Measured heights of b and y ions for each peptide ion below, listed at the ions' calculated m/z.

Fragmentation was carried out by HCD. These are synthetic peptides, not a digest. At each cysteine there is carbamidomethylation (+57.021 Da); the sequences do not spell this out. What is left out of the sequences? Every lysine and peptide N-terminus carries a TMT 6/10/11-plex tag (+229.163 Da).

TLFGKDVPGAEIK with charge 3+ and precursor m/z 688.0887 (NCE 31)
331.218 60 b1
376.276 110 y1
422.260 120 y6 2+
444.302 60 b2
489.360 90 y2
503.328 40 b5 2+
560.842 999 b6 2+
591.370 40 b3
610.376 639 b7 2+
618.402 50 y3
658.903 40 b8 2+
687.413 240 b9 2+
689.440 40 y4
707.937 10 y9 2+
722.932 50 b10 2+
736.448 70 y10 2+
746.461 70 y5
787.453 130 b11 2+
809.982 90 y11 2+
843.514 549 y6
843.995 50 b12 2+
866.524 100 y12 2+
942.582 250 y7
1057.609 20 y8
1120.677 60 b6
1219.745 60 b7

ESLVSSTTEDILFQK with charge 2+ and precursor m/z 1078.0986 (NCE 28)
359.213 490 b1
376.276 569 y1
446.245 360 b2
504.334 599 y2
559.329 609 b3
651.403 679 y3
658.397 999 b4
745.429 360 b5
764.487 330 y4
832.461 320 b6
877.571 529 y5
992.598 200 y6
1034.557 160 b8
1163.599 260 b9
1222.688 140 y8
1278.626 559 b10
1323.736 240 y9
1391.710 240 b11
1410.768 190 y10
1497.800 609 y11
1504.794 300 b12
1596.868 210 y12

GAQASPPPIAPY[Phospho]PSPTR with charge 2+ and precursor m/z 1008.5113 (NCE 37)
175.119 230 y1
287.192 160 b1
358.229 220 b2
373.219 150 y3
486.287 509 b3
557.324 679 b4
589.784 30 y10 2+
638.310 60 y11 2+
644.357 999 b5
686.837 30 y12 2+
741.409 60 b6
897.387 480 y7
1048.599 100 b9
1081.508 140 y9
1119.636 100 b10
1178.561 240 y10
1275.613 230 y11
1372.666 350 y12
1459.718 60 b12

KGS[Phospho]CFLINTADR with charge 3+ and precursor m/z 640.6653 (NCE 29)
175.119 999 y1
290.146 30 y2
294.218 100 b1 2+
322.728 100 b2 2+
361.183 60 y3
406.228 130 b3 2+
462.231 70 y4
486.243 40 b4 2+
559.777 210 b5 2+
576.274 170 y5
616.319 420 b6 2+
672.861 140 b7 2+
689.358 280 y6
729.883 70 b8 2+
802.442 170 y7
873.439 110 b11 2+
949.510 70 y8
1109.541 150 y9

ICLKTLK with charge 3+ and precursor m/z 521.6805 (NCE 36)
343.254 320 b1
376.276 290 y1
474.336 160 y4 2+
487.317 190 b4 2+
489.360 160 y2
503.285 160 b2
530.878 210 y5 2+
537.841 170 b5 2+
590.407 270 y3
594.383 210 b6 2+
610.894 999 y6 2+
616.369 100 b3
947.665 30 y4
973.627 10 b4
1187.759 20 b6

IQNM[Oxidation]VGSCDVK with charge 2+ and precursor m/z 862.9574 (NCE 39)
343.254 480 b1
376.276 430 y1
471.313 310 b2
475.344 679 y2
585.356 240 b3
590.371 80 y3
732.391 50 b4
750.402 90 y4
831.460 999 b5
837.434 80 y5
894.455 220 y6
993.524 90 y7
1250.571 20 b9